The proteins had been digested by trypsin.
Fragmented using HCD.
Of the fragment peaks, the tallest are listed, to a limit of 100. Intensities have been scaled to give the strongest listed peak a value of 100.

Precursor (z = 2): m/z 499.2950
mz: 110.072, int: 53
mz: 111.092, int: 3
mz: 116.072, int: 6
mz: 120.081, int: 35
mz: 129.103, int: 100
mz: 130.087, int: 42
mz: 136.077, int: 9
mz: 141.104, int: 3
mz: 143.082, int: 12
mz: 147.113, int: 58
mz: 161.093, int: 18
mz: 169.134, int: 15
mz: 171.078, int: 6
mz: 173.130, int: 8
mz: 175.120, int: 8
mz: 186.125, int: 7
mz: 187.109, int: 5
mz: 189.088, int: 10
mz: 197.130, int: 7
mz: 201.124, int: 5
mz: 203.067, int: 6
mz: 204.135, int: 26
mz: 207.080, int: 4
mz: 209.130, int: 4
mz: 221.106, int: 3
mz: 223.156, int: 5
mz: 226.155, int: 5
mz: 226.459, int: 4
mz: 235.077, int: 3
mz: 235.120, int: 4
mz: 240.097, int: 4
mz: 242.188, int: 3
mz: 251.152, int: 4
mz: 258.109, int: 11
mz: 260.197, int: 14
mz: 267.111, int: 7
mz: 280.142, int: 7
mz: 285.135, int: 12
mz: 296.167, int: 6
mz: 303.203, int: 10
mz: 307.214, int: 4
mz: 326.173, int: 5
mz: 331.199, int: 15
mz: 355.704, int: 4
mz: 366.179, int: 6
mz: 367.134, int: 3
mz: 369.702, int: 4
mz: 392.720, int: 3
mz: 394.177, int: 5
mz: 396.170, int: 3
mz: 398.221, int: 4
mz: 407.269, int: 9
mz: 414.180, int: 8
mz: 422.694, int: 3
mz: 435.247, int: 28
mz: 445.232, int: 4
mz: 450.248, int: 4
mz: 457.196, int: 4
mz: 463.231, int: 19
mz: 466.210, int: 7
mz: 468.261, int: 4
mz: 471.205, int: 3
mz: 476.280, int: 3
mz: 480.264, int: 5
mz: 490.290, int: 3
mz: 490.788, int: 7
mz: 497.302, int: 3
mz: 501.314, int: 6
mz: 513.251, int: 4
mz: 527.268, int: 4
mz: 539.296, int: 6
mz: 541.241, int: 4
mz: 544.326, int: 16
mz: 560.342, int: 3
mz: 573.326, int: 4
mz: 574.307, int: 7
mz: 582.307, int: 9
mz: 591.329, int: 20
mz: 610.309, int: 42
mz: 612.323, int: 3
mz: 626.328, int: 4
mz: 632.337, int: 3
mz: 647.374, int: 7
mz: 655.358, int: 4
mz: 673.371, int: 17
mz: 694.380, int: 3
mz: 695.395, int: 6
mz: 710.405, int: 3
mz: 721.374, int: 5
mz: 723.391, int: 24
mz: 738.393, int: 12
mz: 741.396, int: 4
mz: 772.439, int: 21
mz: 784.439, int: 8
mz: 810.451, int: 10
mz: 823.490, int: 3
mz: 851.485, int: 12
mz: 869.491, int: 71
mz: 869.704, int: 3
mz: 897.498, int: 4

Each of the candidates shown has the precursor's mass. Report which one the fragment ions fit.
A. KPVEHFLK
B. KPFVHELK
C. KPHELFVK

Answer: A (KPVEHFLK).

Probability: 0.99
Marked peaks:
147.11  y1
260.20  y2
407.27  y3
544.33  y4
673.37  y5
772.44  y6
869.49  y7
435.25  y7++
226.16  b2
591.33  b5
296.17  b5++
738.39  b6
369.70  b6++
851.49  b7
129.10  y1-H2O
130.09  y1-NH3
242.19  y2-H2O
655.36  y5-H2O
209.13  b2-NH3
307.21  b3-H2O
574.31  b5-NH3
721.37  b6-NH3
710.41  a6
823.49  a7
490.29  p-H2O++
490.79  p-NH3++
169.13  PV-CO internal
197.13  PV internal
267.11  EH internal
285.14  HF internal
326.17  PVE internal
366.18  VEH internal
396.17  EHF-H2O internal
398.22  HFL internal
414.18  EHF internal
463.23  PVEH internal
513.25  VEHF internal
110.07  immonium H
120.08  immonium F
Likely interfering peptide: M[+15.9949]SGGDHIHSGTVVGK (3+, m/z 499.91): y2 204.14, b2 235.08, y3 303.20, y6 560.34, y7 647.37, y8 784.44